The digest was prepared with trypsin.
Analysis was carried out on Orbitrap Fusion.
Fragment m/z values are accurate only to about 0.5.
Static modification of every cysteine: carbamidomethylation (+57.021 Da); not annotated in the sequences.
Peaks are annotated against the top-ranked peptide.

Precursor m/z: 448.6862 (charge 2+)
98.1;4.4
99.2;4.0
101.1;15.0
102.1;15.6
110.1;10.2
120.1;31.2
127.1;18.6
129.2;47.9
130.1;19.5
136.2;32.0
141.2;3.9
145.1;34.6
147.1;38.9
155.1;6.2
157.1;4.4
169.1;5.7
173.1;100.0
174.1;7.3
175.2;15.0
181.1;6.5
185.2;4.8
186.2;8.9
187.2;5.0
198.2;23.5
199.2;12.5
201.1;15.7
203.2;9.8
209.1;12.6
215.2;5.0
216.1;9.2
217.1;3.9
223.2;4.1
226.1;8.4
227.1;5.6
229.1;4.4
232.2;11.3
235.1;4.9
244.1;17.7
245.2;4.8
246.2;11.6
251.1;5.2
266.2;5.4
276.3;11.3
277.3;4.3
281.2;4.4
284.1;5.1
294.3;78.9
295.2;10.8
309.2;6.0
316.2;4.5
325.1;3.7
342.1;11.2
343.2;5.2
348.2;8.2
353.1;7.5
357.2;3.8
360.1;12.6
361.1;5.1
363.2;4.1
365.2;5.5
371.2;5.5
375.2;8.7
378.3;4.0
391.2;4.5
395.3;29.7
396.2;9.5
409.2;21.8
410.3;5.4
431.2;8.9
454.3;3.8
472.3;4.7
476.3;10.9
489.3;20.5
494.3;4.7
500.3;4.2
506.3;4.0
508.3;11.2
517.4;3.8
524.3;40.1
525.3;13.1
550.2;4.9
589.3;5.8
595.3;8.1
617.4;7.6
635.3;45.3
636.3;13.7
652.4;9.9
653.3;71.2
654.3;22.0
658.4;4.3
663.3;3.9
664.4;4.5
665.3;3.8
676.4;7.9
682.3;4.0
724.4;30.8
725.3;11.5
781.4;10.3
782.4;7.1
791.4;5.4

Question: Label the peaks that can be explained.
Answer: F immonium (120.1), y1-H2O (129.2), a2 (145.1), y1 (147.1), b2-H2O (155.1), b2 (173.1), a3 (216.1), b3-H2O (226.1), b3 (244.1), y2-H2O (276.3), y2 (294.3), y3 (409.2), y3 isotope (410.3), y4-H2O (506.3), y4 (524.3), y4 isotope (525.3), y5 (653.3), y5 isotope (654.3), y6 (724.4), y6 isotope (725.3), y7 (781.4)

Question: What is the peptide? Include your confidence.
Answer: DGAEDDFK
Confidence: 0.99

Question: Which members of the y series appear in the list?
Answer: y1, y2, y3, y4, y5, y6 and y7.

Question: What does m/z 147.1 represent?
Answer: m/z 147.1 is labelled y1, which refers to the last residue (K), charge 1+.

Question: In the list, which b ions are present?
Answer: b2 and b3.

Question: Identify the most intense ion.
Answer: The peak at m/z 173.1 is the ion b2, which here means the first 2 residues (DG), charge 1+.